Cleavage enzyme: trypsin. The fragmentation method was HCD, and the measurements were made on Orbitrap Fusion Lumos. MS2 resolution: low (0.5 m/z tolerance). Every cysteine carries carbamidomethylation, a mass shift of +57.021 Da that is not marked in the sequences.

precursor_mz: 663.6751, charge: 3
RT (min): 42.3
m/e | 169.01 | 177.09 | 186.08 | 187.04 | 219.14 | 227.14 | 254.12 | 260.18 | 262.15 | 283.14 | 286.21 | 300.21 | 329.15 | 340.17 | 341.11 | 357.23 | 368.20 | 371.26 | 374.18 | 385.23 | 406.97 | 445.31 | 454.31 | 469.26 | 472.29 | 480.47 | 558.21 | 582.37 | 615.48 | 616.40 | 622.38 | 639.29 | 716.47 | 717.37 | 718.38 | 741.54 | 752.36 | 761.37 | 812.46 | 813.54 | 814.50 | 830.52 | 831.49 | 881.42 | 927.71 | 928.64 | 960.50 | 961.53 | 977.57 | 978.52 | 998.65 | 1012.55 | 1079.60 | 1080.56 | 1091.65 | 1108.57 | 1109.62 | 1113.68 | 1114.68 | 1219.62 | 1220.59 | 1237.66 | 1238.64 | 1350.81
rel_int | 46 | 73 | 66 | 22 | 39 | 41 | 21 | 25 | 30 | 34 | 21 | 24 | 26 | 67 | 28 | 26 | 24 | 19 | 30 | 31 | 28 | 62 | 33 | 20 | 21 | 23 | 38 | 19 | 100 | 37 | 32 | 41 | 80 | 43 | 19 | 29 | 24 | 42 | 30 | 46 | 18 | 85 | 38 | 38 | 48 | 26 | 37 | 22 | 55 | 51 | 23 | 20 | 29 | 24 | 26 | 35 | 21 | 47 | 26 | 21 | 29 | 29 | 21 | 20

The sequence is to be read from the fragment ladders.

The precursor is at m/z 663.6751, its charge is 3+, and its neutral mass is 1988.003 Da.

y ions in order from the C-terminus, measured from water plus a proton (19.018):
y2 260.18: +241.16 = a gap that fits K/Q + L/I (order open)
y3 374.18: +114.00 = N
y4 445.31: +71.13 = A
y5 558.21: +112.90 = L/I
y6 615.48: +57.27 = G
y7 716.47: +100.99 = T
y8 830.52: +114.05 = N
y9 977.57: +147.05 = F
y10 1108.57: +131.00 = M
y11 1237.66: +129.09 = E
y12 1350.81: +113.15 = L/I
Step from the last y ion to MH+: 638.20 = a stretch that the mass alone does not identify

The b ladder begins at 1.007 (a proton) and is read from the N-terminus:
b2 186.08: +185.07 = a gap that fits A + N, or G + K/Q (order open)
b3 300.21: +114.13 = N
b? 639.29: +339.08 = a stretch that the mass alone does not identify
b? 752.36: +113.07 = L/I
b? 881.42: +129.06 = E
b? 1012.55: +131.13 = M

Reading, N- to C-terminus: [gap 185.07]N[gap 339.08]LEMFNTGLAN[gap 241.16] (unresolved stretches are given as masses). I and L are not distinguished.

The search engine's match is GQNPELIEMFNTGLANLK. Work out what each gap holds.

185.07: GQ, 185.080 by calculation
339.08: PEL, 339.179 by calculation
241.16: LK, 241.179 by calculation
The peptide's calculated mass is 1988.004 Da.

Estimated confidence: firm
Fragment annotation: 260.18 y(2); 374.18 y(3); 445.31 y(4); 558.21 y(5); 615.48 y(6); 716.47 y(7); 830.52 y(8); 977.57 y(9); 1108.57 y(10); 1237.66 y(11); 1350.81 y(12); 186.08 b(2); 300.21 b(3); 639.29 b(6); 752.36 b(7); 881.42 b(8); 1012.55 b(9); 357.23 y(3)-NH3; 480.47 y(9)-H2O++; 1219.62 y(11)-H2O; 1220.59 y(11)-NH3; 283.14 b(3)-NH3; 616.40 y(6) 13C; 717.37 y(7) 13C; 831.49 y(8) 13C; 1109.62 y(10) 13C; 1238.64 y(11) 13C